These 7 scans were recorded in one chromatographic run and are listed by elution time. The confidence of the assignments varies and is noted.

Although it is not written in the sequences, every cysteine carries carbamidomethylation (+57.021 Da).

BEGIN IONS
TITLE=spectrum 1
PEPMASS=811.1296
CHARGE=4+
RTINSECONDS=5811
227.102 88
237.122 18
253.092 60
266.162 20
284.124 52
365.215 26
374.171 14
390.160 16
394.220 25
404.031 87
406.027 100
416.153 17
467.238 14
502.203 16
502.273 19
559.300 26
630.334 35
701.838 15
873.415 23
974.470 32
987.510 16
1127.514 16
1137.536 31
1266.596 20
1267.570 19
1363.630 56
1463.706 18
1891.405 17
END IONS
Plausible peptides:
#1 HDYNGPSHRAPITFPDAPEYTNEAGHKAF at M+2 (75%)
#2 HDYN(deam)GPSHRAPITFPDAPEYTNEAGHKAF at M+1 (10%)
From protein: Mitochondrial RNA binding complex 1 subunit (LtaPh_2119400, A0A640KLW5); Organism: Leishmania tarentolae
Fragment matches under the best match:
mz,ion
227.102,internal PE
253.092,b2
1363.630,y12
284.124,internal PDA
630.334,y6
974.470,y9
1137.536,y10
559.300,y5
365.215,y3
394.220,internal AGHK
873.415,y8
266.162,internal HK
1266.596,y11
502.273,y4
237.122,y2
416.153,b3

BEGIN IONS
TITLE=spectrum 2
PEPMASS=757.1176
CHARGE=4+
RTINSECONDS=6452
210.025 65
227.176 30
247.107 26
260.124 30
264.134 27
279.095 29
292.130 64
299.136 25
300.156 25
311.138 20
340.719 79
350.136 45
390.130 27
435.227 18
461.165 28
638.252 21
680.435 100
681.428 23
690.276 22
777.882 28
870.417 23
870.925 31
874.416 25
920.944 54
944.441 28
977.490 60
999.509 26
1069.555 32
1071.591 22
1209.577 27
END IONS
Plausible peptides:
#1 TASGYQYDAIITANHCADLYDHRVIR at M+2 (90%)
PTMs: only the fixed ones; From protein: tRNA/rRNA methyltransferase SpoU type domain-containing protein (LtaPh_3529100, A0A640KZ34); Organism: Leishmania tarentolae
Fragment matches:
mz,ion
680.435,y5
340.719,y5²⁺
292.130,internal YQ
977.490,y16²⁺
920.944,y15²⁺
350.136,internal YDA
1069.555,y18²⁺
870.925,y14²⁺ 13C
227.176,internal II
260.124,b3
279.095,internal YD
777.882,y12²⁺
264.134,internal YQ-CO
299.136,b4-H2O
300.156,internal DAI
870.417,y14²⁺
1071.591,y8

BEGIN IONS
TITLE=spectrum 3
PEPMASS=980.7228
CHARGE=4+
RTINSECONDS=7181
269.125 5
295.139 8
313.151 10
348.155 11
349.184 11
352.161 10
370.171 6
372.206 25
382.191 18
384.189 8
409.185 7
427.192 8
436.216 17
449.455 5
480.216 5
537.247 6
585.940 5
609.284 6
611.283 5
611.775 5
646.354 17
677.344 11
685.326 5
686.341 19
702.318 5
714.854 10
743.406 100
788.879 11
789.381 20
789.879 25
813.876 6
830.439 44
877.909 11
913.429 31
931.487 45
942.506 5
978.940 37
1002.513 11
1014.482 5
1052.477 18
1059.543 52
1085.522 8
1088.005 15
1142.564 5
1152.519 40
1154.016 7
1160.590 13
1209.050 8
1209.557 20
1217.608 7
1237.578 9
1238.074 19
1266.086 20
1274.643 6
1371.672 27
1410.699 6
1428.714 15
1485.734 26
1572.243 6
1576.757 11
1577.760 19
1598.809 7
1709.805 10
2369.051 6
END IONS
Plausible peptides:
#1 RAAAMGAQQEAHFEQQAMFAELGGP(ox)GGTGATSPPLSSSR at M+2 (85%)
#2 RAAAMGAQQEAHFEQQAM(ox)FAELGGPGGTGATSPPLSSSR at M+2 (5%)
PTMs: oxidation on P25; From protein: Kinteoplast poly(A) polymerase complex 1 subunit (LtaPh_3228700, A0A640KPE5); Organism: Leishmania tarentolae
Fragment matches under the best match:
mz,ion
743.406,y7
1059.543,y11
931.487,y9
830.439,y8
1152.519,b21²⁺
978.940,b18²⁺
913.429,b17²⁺
372.206,y7²⁺
1209.557,b22²⁺ 13C
1266.086,b24²⁺
1238.074,b23²⁺ 13C
1052.477,b19²⁺
436.216,y4
646.354,y6
1088.005,b20²⁺
1160.590,y12
1002.513,y10
349.184,y3
348.155,internal FAE
877.909,b16²⁺
1237.578,b23²⁺
1209.050,b22²⁺
1085.522,b11
1217.608,y13
1274.643,y14
609.284,b17³⁺
813.876,b15²⁺
1572.243,y31-H2O²⁺
685.326,b13²⁺
1014.482,b10

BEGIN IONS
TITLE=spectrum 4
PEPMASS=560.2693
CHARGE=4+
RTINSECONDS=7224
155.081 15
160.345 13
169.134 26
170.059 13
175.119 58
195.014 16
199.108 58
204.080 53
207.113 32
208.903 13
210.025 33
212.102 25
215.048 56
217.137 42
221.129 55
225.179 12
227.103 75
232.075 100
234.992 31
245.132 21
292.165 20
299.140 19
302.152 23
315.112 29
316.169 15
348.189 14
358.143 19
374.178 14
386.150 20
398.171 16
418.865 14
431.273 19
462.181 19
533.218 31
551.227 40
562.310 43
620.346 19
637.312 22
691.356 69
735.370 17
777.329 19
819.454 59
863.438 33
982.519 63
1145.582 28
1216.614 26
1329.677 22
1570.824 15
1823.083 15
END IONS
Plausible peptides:
#1 ACATFPEMLAYYKEMKQR at M+1 (99%)
PTMs: only the fixed ones; From protein: Uncharacterized protein (LtaPh_1504100, A0A640KC04); Organism: Leishmania tarentolae
Fragment matches:
mz,ion
232.075,b2
227.103,internal PE
691.356,y5
982.519,y7
819.454,y6
175.119,y1
199.108,internal PE-CO
204.080,a2
562.310,y4
217.137,internal ML-CO
551.227,b5
533.218,b5-H2O
1145.582,y8
1216.614,y9
245.132,internal ML
386.150,b4-H2O
292.165,internal YK
777.329,b7
358.143,internal PEM
431.273,y3
398.171,internal AYY
316.169,internal MLA
374.178,internal EML

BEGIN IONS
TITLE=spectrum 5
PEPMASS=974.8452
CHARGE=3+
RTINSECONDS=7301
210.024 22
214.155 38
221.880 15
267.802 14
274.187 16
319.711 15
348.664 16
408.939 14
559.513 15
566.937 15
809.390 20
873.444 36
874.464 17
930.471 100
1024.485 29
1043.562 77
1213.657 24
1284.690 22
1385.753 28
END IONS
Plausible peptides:
#1 STAHGNQLTNPSSKLTAAVLGPELMEVR at M+1 (90%)
PTMs: none; From protein: Uncharacterized protein (LtaPh_1612200, A0A640KCQ4); Organism: Leishmania tarentolae
Fragment matches:
mz,ion
930.471,y8
1043.562,y9
873.444,y7
1024.485,b10
1385.753,y13
1213.657,y11
1284.690,y12
809.390,b8
274.187,y2

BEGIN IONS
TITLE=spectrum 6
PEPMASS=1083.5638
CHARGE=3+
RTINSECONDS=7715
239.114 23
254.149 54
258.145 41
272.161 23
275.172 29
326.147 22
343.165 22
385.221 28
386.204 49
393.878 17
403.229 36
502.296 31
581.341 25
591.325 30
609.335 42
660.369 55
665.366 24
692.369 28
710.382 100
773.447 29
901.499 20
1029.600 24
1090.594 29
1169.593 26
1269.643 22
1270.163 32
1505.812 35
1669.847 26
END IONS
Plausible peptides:
#1 VTALSHTPSPVVENFYQNSFKQLSAVQQK at M+1 (85%)
PTMs: none; From protein: ADP-ribosylglycohydrolase (LtaPh_2826700, A0A640KKD3); Organism: Leishmania tarentolae
Fragment matches:
mz,ion
710.382,b7
660.369,y6
254.149,b3-H2O
386.204,y3-NH3
609.335,b6
258.145,y2-NH3
403.229,y3
1505.812,y13
502.296,y4
591.325,b6-H2O
275.172,y2
773.447,y7
1090.594,b11
385.221,y3-H2O
692.369,b7-H2O
581.341,a6
1029.600,y9
239.114,internal HT
272.161,b3
1269.643,y22²⁺
326.147,internal SHT
901.499,y8

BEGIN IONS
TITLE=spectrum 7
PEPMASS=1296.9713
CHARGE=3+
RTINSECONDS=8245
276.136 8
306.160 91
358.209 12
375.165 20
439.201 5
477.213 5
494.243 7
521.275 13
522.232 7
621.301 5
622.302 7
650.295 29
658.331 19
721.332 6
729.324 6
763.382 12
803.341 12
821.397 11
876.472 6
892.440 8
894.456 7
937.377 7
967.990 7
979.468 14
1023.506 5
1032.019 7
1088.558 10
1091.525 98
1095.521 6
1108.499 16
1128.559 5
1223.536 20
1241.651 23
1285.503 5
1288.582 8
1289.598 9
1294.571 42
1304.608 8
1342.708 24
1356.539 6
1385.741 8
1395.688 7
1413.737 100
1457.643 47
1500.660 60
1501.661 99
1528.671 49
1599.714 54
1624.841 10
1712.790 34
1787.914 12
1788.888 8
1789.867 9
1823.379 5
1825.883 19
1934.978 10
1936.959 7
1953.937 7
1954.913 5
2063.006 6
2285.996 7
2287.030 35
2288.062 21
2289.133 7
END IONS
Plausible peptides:
#1 ATLNADGLRESLTAPNYFQILAAYADESAYHYNPK at M+1 (99%)
PTMs: none; From protein: Uncharacterized protein (LtaPh_2409100, A0A640KI98); Organism: Leishmania tarentolae
Fragment matches:
mz,ion
1413.737,b14
1599.714,y14
1528.671,y13
1457.643,y12
1294.571,y11
1712.790,y15
650.295,internal PNYFQ
1342.708,b13
1241.651,b12
375.165,internal PNY
1223.536,y10
658.331,y5
1825.883,y16
1108.499,y9
979.468,y8
521.275,y4
763.382,internal PNYFQI
1787.914,b17
358.209,y3
821.397,y6
1934.978,b18
1088.558,b20²⁺
1624.841,b16
1385.741,a14
276.136,internal FQ
892.440,y7
967.990,b18²⁺
894.456,b17²⁺
1032.019,b19²⁺
1953.937,y17
729.324,y12²⁺
2063.006,b19
1128.559,b11
439.201,internal YFQ

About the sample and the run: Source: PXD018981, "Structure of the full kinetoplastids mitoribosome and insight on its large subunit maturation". Organisms in this study: Leishmania tarentolae and Trypanosoma cruzi cruzi. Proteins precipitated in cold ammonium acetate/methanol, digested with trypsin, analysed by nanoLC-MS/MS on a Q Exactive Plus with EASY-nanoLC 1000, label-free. Peptides were produced with trypsin as the protease. Peptides were fragmented with HCD.